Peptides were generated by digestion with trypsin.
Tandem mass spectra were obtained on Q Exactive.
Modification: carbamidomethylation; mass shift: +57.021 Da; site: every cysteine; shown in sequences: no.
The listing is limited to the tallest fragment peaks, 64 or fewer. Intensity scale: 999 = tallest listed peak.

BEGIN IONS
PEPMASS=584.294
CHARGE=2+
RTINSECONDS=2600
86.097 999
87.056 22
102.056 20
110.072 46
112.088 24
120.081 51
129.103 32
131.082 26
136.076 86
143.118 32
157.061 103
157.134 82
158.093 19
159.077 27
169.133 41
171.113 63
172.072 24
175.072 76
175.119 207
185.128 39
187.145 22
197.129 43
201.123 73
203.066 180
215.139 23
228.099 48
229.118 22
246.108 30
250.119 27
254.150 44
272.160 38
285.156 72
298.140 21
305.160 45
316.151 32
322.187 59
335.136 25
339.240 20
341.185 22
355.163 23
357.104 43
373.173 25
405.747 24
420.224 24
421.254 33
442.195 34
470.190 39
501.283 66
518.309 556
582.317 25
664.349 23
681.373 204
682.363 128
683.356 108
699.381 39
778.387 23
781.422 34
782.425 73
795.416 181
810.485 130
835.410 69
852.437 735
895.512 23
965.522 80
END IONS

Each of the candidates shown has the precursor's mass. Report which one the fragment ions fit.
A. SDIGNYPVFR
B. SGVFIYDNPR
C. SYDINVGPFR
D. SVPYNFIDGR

Final answer: A, SDIGNYPVFR. Series b and y, matched ions: 11 for A, 1 for B, 2 for C and 1 for D.

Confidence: 99%
What each peak is:
* 86.10 = imm L/I
* 87.06 = imm N
* 112.09 = imm R-NH3
* 120.08 = imm F
* 136.08 = imm Y
* 143.12 = internal IG-CO
* 158.09 = y1-NH3+
* 169.13 = internal PV-CO
* 171.11 = internal IG
* 172.07 = internal GN
* 175.07 = a2+
* 175.12 = y1+
* 197.13 = internal PV
* 201.12 = internal DI-CO
* 203.07 = b2+
* 229.12 = internal DI
* 285.16 = internal IGN
* 298.14 = b3-H2O+
* 305.16 = y2-NH3+
* 316.15 = b3+
* 322.19 = y2+
* 335.14 = internal GNY
* 355.16 = b4-H2O+
* 373.17 = b4+
* 421.25 = y3+
* 470.19 = b5-NH3+
* 501.28 = y4-NH3+
* 518.31 = y4+
* 664.35 = y5-NH3+
* 681.37 = y5+
* 778.39 = y6-NH3+
* 795.42 = y6+
* 835.41 = y7-NH3+
* 852.44 = y7+
* 965.52 = y8+